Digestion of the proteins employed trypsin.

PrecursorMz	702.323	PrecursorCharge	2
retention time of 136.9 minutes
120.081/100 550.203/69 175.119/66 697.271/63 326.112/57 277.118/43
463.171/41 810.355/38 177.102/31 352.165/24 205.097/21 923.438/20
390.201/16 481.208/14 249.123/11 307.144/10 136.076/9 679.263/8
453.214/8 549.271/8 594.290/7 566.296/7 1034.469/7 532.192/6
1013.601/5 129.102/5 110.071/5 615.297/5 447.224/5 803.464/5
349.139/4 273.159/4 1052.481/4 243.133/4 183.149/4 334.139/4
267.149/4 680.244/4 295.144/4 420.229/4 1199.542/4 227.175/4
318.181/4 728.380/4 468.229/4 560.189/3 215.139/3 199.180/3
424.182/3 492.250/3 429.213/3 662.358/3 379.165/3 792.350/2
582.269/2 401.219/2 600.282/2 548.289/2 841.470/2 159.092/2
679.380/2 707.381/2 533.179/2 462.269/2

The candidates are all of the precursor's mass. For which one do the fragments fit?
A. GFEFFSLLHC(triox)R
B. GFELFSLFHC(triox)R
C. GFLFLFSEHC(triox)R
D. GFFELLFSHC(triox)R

The peptide is GFFELLFSHC(triox)R (D).

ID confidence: 0.90
Peak identities: imm. H 110.071, imm. F 120.081, y1+ 175.119, a2+ 177.102, internal-LL-CO 199.180, b2+ 205.097, internal-EL-CO 215.139, internal-LL 227.175, internal-EL 243.133, internal-FE-CO 249.123, internal-FF-CO 267.149, internal-FE 277.118, internal-FF 295.144, y2+ 326.112, y5++ 349.139, b3+ 352.165, internal-FEL 390.201, y7-H2O++ 453.214, y3+ 463.171, b4+ 481.208, y4-H2O+ 532.192, y4-NH3+ 533.179, y4+ 550.203, a5+ 566.296, b5+ 594.290, y9++ 600.282, y5-H2O+ 679.263, a6+ 679.380, y5-NH3+ 680.244, y5+ 697.271, b6+ 707.381, y6-H2O+ 792.350, y6+ 810.355, y7+ 923.438, y8-H2O+ 1034.469, y8+ 1052.481, y9+ 1199.542